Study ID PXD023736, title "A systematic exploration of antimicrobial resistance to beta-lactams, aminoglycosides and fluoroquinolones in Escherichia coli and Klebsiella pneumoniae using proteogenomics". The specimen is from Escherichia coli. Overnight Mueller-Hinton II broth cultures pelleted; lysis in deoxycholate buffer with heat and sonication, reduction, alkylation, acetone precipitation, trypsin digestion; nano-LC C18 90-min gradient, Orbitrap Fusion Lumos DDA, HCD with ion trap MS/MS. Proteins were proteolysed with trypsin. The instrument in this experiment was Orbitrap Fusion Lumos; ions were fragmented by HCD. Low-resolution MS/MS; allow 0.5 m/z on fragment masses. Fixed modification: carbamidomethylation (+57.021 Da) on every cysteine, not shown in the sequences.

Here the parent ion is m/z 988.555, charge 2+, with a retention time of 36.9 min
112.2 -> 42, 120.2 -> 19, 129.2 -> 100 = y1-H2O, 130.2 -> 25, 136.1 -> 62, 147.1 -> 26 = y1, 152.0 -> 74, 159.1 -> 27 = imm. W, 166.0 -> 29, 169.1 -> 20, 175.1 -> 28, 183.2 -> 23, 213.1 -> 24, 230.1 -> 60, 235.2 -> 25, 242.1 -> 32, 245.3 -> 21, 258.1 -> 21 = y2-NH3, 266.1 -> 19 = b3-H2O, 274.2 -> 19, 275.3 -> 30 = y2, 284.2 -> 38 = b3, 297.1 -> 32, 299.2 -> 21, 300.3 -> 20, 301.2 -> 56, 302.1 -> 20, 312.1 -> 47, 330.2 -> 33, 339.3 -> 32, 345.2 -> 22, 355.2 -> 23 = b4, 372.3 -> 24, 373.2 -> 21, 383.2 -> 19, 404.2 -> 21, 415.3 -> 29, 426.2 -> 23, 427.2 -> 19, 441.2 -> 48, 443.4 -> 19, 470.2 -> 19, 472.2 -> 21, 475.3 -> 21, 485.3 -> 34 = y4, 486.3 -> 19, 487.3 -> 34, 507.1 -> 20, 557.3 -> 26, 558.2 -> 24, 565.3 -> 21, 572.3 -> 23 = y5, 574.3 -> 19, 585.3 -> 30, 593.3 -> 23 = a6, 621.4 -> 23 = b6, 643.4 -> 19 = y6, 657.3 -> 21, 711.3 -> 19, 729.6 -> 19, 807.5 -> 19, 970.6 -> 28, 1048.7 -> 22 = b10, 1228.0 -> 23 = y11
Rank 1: GLIAEHQGELWVASPLKK
Confidence: good
Explained intensity: 25%; Bond coverage: 10 of 17; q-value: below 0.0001; Protein: Nitrite reductase (NADH) small subunit (nirD, P0A9I9); Protein positions: 57-74; Organism: Escherichia coli; Residues the ladder does not order: G1-I3, E5-H6, G8-L10, W11-V12, P15-L16